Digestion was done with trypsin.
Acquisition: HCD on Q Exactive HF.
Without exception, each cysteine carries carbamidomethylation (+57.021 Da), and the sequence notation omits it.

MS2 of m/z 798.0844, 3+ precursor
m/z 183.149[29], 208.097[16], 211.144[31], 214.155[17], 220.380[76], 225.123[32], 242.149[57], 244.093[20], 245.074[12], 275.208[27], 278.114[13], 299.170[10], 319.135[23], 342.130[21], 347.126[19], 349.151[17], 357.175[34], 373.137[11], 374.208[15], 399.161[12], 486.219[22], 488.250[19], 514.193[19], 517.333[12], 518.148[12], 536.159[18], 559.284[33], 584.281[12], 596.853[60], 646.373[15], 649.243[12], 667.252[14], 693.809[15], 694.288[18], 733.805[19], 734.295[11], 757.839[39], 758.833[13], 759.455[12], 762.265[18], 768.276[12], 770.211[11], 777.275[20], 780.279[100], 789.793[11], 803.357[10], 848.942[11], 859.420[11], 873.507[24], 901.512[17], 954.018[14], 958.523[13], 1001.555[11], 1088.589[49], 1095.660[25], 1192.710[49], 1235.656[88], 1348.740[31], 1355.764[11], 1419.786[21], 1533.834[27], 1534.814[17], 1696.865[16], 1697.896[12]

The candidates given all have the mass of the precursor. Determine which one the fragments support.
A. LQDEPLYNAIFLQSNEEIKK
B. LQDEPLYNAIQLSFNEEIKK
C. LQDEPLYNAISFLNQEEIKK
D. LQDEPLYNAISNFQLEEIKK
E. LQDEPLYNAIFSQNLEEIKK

Option E, LQDEPLYNAIFSQNLEEIKK.

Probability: 99%
Assignments: y2 +KK = 275.208, y4 +EI = 517.333, y5 +E = 646.373, y6 +L = 759.455, y7 +N = 873.507, y8 +Q = 1001.555, y9 +S = 1088.589, y10 +F = 1235.656, y11 +I = 1348.740, y12 +A = 1419.786, y13 +N = 1533.834, y14 +Y = 1696.865, y14^2 = 848.942, y16^2 +PL = 954.018, b2 +LQ = 242.149, b3 +D = 357.175, b4 +E = 486.219, b7 +PLY = 859.420, b2-NH3 = 225.123, a2 = 214.155, int(NAI) = 299.170, int(DEP) = 342.130, int(YNA) = 349.151, int(QDE) = 373.137, int(PLY) = 374.208, int(PLYN) = 488.250, int(PLYNA) = 559.284